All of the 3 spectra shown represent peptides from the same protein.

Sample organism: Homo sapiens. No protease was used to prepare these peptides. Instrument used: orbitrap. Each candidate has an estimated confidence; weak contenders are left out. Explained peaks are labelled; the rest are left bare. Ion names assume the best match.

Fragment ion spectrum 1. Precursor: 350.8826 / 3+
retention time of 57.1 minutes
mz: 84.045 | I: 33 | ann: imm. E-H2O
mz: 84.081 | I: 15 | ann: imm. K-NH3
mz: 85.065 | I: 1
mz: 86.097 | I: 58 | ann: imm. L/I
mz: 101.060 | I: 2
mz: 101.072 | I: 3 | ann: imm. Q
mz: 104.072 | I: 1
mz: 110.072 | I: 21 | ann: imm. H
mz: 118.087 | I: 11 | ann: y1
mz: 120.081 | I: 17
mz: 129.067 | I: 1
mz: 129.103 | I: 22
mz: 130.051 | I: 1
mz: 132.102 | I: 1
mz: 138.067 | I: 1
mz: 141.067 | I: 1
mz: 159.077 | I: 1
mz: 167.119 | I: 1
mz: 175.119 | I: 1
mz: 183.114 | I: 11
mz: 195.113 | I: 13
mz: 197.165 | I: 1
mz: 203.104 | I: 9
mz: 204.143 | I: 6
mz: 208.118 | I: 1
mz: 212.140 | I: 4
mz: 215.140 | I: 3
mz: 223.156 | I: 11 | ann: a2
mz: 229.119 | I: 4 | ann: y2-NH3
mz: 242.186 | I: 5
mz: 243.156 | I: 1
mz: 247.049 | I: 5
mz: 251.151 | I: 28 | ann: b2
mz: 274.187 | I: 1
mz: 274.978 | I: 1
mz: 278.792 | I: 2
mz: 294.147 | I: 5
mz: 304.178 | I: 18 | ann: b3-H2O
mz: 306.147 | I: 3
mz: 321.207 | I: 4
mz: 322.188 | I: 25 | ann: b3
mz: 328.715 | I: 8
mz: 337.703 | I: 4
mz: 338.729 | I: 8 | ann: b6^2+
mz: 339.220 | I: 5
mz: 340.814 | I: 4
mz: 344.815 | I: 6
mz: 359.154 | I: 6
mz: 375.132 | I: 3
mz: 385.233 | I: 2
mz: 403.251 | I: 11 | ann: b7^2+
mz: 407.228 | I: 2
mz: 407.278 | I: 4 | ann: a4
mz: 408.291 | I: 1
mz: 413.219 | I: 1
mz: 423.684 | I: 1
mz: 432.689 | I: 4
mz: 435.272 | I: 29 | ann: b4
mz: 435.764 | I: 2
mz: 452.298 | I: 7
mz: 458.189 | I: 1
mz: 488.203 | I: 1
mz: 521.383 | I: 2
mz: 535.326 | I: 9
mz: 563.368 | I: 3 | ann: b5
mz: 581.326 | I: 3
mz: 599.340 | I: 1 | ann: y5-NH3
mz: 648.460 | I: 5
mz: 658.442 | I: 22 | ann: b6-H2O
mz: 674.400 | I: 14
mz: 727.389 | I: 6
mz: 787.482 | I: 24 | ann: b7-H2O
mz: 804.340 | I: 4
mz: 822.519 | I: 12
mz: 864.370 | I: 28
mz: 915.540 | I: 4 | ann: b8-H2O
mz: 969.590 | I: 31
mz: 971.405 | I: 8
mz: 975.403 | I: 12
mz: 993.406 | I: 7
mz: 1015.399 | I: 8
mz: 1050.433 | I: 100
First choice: HLAIKLEQV
Probability: 99%

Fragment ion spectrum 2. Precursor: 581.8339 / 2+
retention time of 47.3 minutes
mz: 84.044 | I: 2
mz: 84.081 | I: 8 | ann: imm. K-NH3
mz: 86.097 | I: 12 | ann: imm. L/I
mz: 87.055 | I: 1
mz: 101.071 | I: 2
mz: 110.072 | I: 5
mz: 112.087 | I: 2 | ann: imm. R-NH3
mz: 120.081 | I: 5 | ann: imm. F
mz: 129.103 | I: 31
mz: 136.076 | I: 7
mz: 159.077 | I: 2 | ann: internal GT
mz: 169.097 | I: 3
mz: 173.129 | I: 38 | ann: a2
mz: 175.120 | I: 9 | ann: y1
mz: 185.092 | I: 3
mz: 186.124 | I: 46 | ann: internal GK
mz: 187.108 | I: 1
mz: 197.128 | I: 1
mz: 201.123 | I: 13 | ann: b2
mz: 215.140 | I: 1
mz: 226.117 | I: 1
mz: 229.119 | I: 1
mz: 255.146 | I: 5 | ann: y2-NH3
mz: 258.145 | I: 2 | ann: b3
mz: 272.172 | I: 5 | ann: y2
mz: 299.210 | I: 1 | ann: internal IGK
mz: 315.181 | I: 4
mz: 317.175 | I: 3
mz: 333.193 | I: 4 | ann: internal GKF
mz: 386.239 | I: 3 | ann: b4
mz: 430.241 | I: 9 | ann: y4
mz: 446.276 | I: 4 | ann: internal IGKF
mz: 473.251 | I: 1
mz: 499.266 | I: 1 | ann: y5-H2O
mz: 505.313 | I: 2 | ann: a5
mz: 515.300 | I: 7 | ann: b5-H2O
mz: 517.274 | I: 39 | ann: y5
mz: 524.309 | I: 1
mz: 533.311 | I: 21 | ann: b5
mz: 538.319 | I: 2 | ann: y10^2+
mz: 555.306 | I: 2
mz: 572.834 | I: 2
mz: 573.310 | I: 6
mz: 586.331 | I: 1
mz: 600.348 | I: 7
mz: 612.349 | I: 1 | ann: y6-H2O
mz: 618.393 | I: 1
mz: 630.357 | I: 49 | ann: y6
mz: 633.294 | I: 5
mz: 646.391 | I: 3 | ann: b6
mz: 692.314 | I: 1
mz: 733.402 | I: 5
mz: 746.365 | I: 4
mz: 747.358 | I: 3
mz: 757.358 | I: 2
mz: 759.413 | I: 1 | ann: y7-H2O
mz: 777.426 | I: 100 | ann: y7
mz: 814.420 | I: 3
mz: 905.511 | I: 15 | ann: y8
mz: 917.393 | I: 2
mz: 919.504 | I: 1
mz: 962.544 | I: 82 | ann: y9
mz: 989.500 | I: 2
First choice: SIGKFISGTPR
Probability: 99%

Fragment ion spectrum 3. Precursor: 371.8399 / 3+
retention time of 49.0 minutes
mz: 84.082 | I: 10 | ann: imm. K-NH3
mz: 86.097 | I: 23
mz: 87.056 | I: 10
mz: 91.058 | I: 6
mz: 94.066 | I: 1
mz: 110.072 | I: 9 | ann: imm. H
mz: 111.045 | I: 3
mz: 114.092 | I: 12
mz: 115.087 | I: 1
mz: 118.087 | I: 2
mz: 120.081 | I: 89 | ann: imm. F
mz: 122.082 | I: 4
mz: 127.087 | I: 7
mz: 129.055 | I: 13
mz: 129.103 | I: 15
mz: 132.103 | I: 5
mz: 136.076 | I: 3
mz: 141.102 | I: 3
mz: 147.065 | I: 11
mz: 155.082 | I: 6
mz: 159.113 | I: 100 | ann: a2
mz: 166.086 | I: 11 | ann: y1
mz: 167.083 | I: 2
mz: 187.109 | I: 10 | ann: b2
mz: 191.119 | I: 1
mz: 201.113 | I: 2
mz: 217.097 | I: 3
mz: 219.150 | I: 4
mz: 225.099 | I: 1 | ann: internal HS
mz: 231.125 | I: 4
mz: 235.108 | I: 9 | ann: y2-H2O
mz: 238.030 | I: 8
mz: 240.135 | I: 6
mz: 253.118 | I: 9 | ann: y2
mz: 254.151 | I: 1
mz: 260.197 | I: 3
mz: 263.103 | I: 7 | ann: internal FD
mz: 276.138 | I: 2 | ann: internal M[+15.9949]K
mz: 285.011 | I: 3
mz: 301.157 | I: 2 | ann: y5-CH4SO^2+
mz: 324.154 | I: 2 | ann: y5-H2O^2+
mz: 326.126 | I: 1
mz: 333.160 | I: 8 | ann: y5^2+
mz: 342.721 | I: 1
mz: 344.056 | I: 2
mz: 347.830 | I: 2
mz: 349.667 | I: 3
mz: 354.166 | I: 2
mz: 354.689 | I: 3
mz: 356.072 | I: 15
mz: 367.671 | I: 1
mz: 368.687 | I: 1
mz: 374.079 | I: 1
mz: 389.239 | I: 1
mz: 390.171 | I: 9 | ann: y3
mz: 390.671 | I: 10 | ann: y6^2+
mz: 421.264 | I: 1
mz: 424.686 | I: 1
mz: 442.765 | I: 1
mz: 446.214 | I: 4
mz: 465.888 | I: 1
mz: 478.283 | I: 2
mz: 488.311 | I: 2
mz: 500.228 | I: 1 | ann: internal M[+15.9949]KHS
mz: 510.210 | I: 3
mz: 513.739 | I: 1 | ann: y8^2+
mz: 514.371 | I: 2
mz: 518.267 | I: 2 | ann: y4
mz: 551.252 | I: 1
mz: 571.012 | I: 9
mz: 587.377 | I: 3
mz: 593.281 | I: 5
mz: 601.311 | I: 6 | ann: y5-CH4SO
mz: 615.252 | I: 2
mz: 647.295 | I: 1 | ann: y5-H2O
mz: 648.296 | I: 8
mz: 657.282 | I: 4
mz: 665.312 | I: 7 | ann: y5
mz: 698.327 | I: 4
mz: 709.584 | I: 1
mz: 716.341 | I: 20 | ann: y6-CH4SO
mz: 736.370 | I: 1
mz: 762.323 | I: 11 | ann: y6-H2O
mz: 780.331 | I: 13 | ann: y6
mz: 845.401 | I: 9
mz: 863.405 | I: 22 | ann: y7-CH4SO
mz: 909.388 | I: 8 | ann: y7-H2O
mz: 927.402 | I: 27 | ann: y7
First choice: SVFDM[+15.9949]KHSF
Probability: 99%

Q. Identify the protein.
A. DDB1- and CUL4-associated factor 1 (DCAF1, Q9Y4B6).